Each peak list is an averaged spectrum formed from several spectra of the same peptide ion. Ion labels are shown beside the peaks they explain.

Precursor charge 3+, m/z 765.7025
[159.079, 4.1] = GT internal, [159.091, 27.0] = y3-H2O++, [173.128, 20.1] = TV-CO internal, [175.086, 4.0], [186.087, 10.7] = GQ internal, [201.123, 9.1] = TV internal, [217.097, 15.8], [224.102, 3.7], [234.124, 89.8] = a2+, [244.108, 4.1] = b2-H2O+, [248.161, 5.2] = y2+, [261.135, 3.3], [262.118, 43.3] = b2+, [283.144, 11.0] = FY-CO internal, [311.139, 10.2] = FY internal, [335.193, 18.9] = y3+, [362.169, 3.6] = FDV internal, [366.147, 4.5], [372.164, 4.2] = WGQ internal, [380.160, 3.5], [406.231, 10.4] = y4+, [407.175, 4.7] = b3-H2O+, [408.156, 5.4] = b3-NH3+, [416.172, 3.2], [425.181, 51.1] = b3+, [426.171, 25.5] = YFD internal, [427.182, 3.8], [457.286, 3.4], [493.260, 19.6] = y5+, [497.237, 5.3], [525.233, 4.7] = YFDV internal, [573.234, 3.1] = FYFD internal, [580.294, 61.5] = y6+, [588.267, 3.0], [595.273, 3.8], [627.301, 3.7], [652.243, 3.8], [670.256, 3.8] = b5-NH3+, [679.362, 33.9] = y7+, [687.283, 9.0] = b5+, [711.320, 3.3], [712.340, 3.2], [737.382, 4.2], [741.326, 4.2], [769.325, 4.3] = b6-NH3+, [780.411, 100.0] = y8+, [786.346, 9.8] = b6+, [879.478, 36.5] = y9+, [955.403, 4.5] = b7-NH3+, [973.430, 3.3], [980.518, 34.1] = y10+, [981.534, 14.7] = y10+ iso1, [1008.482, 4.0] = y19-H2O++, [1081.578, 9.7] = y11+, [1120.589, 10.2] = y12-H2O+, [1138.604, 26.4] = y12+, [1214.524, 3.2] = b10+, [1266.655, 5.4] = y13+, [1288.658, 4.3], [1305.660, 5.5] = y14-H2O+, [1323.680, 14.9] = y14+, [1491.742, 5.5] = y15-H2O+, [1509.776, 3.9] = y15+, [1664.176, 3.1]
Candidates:
- NFYFDVWGQGTTVTVSSASTK: high, 99%
PTMs: none; Molecular formula: C104H151N25O34; Theoretical neutral mass: 2294.0855 Da; Matched intensity: 90%; Cleavages seen: 17 of 20; Residues whose order the peaks leave open: N1-F2, F4-D5, T20-K21

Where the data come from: Fragmentation mode: HCD.